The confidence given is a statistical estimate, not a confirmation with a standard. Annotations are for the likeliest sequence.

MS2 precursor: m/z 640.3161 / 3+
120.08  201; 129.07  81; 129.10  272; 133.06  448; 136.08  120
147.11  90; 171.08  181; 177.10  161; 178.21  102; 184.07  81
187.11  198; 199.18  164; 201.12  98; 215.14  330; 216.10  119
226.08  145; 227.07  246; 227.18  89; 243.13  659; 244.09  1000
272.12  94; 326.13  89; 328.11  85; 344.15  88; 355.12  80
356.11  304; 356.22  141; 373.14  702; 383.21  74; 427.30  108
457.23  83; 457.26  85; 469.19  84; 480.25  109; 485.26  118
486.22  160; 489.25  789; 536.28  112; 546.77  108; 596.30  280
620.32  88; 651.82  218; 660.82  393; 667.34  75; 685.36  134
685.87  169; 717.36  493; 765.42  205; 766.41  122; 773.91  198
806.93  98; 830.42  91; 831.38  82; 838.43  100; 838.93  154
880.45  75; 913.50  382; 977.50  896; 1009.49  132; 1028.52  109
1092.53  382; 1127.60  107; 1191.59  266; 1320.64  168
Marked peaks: 129.10 [y1-H2O], 147.11 [y1], 199.18 [int II-CO], 215.14 [int EI-CO], 216.10 [a2], 226.08 [b2-H2O], 227.07 [b2-NH3], 227.18 [int II], 243.13 [int EI], 244.09 [b2], 326.13 [int EVD-H2O], 328.11 [int DPD], 344.15 [int EVD], 355.12 [b3-H2O], 356.11 [b3-NH3], 356.22 [int EII], 373.14 [b3], 383.21 [y6++], 457.26 [y8-CH4SO++], 469.19 [b4-NH3], 480.25 [y8-H2O++], 485.26 [int EIIE], 486.22 [b4], 489.25 [y8++], 536.28 [y4], 546.77 [y9++], 596.30 [y10++], 651.82 [y11-H2O++], 660.82 [y11++], 685.36 [y12-CH4SO++], 685.87 [y12-CH4SO++ isotope], 717.36 [y12++], 765.42 [y6], 773.91 [y13++], 838.43 [y14++], 838.93 [y14++ isotope], 880.45 [y7], 913.50 [y8-CH4SO], 977.50 [y8], 1028.52 [y9-CH4SO], 1092.53 [y9], 1127.60 [y10-CH4SO], 1191.59 [y10], 1320.64 [y11]
Peptide candidates:
- DQEIIEVDPDTKEM[Oxidation]LK [0.99]
Monoisotopic mass: 1917.9241 Da
Mass error: +1.2 ppm
Backbone bonds with an ion: 11 of 15
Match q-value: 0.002
Order not fixed by the main ion series: D1-Q2, T11-K12, E13-L15

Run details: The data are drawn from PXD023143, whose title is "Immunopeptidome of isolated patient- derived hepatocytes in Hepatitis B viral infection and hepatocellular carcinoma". The origin of the sample is Homo sapiens. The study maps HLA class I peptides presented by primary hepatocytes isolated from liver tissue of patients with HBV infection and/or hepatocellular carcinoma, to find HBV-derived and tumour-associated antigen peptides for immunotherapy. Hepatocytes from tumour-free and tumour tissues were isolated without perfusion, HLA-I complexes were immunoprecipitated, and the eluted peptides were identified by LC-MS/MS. Recorded for this sample: extract: HLA-I bound peptides (immunoprecipitation). No digest: the peptides were measured without adding a protease. Mass spectrometer: Orbitrap Fusion Lumos. Fragmentation method: HCD.